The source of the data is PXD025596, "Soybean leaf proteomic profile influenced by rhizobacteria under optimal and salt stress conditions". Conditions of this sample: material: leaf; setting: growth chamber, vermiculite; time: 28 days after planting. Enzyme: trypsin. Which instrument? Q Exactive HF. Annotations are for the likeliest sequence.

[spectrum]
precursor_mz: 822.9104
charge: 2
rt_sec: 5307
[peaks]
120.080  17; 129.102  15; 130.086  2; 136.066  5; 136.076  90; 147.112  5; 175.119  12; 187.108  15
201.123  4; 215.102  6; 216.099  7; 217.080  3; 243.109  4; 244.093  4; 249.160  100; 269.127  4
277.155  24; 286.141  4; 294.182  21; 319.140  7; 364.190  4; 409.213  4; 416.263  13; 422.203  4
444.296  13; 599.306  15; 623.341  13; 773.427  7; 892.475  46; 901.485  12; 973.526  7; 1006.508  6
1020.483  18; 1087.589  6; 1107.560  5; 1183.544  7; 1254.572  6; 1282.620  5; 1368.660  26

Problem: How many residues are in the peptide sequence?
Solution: 15 residues in total.

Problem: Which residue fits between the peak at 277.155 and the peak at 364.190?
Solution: Measured gap 87.035 versus residue mass 87.032: a match to serine (S).

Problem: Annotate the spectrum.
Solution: 147.112 -> y1 +K, 294.182 -> y2 +F, 409.213 -> y3 +D, 623.341 -> y5 +TL, 892.475 -> y8 +PTA, 1006.508 -> y9 +N, 1107.560 -> y10 +T, 1368.660 -> y13 +SSS, 277.155 -> b2 +YI, 364.190 -> b3 +S, 129.102 -> y1-H2O, 130.086 -> y1-NH3, 249.160 -> a2, 201.123 -> IS internal, 216.099 -> TN internal, 599.306 -> PTATLD internal, 120.080 -> Imm-F, 136.076 -> Imm-Y

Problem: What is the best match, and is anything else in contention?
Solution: YISSSTNPTATLDFK [very high]

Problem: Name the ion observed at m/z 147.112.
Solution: m/z 147.112 represents y1, namely the last residue (K), charge 1+.

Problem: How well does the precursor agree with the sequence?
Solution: The theoretical m/z is 822.9094, which gives an error of +1.2 ppm.